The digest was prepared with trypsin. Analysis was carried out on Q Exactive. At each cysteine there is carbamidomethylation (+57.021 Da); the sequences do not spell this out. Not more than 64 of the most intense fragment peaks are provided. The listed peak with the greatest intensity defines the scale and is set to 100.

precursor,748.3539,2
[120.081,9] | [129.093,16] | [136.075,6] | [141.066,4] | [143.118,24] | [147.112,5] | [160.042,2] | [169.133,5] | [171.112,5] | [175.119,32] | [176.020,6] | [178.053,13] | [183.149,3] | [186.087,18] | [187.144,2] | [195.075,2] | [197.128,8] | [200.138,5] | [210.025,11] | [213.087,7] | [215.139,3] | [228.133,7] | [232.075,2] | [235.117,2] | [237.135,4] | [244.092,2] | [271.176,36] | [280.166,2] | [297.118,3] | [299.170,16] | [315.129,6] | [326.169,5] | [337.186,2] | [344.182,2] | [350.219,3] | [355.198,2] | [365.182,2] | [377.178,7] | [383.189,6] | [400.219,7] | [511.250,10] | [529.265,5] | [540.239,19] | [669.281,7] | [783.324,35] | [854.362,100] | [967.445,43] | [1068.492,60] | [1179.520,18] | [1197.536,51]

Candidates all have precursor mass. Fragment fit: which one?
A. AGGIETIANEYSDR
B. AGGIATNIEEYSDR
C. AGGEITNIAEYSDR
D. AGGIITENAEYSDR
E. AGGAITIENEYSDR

A
Looking at matched b and y ions, we get 12 for A, 7 for B, 9 for C, 8 for D and 6 for E.

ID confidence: 0.99
Interpreted peaks: 136.075 [immonium Y] | 143.118 [int GI-CO] | 171.112 [int GI] | 175.119 [y1] | 186.087 [b3] | 187.144 [int TI-CO] | 197.128 [int TI-H2O] | 215.139 [int TI] | 228.133 [int GGI] | 244.092 [int NE] | 271.176 [a4] | 297.118 [int ANE-H2O] | 299.170 [b4] | 315.129 [int ANE] | 326.169 [int IET-H2O] | 344.182 [int IET] | 377.178 [y3] | 400.219 [int TIAN] | 511.250 [b6-H2O] | 529.265 [b6] | 540.239 [y4] | 669.281 [y5] | 783.324 [y6] | 854.362 [y7] | 967.445 [y8] | 1068.492 [y9] | 1179.520 [y10-H2O] | 1197.536 [y10]